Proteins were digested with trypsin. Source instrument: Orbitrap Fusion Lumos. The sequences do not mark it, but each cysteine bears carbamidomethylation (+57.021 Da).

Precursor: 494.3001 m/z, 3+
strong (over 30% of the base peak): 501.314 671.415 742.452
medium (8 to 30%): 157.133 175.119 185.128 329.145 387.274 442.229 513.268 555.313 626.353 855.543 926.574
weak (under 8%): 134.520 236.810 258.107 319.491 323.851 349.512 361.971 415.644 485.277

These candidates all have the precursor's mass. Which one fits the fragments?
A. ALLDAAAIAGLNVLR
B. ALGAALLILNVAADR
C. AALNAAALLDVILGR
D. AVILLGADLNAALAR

A, i.e. ALLDAAAIAGLNVLR. How many b and y ions does each candidate match? 10 for A, 2 for B, 1 for C and 2 for D.

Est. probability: 99%
Fragment ions: 157.133 is a2, 175.119 is y1, 185.128 is b2, 258.107 is internal-DAA, 329.145 is internal-DAAA, 387.274 is y3, 501.314 is y4, 555.313 is b6, 626.353 is b7, 671.415 is y6, 742.452 is y7, 855.543 is y8, 926.574 is y9